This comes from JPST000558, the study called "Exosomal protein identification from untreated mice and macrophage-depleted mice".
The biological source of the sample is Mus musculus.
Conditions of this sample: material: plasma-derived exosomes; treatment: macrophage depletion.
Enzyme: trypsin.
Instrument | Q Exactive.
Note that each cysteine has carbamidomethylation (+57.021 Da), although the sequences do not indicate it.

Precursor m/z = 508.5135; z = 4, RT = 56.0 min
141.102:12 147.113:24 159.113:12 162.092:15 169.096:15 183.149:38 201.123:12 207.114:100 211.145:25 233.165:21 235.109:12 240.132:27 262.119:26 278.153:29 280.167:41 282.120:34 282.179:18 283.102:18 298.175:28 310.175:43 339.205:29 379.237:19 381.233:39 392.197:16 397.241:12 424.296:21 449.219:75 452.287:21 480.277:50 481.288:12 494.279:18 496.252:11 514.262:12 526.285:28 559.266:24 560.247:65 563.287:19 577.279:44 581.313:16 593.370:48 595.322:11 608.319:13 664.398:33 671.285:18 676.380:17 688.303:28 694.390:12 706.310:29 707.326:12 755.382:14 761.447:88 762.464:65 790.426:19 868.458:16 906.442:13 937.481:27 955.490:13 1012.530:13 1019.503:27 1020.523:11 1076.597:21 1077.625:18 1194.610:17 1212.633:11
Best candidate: GSIFNLGSHVLSLEQGNMK
Estimated probability: 0.99
Modifications: none; Molecular formula: C88H143N25O28S; Calculated mass: 2030.0255 Da; Precursor error: -0.3 ppm; Backbone bonds with an ion: 9 of 18; Protein's organism: Mus musculus
Fragment matches:
- 147.113: y1
- 240.132: b3-H2O
- 278.153: y2
- 282.120: GSH internal
- 392.197: y3
- 449.219: y4
- 560.247: y5-NH3
- 577.279: y5
- 688.303: y6-H2O
- 706.310: y6
- 868.458: b17-H2O++
- 906.442: y8
- 1012.530: b10
- 1019.503: y9
- 1194.610: b12-H2O
- 1212.633: b12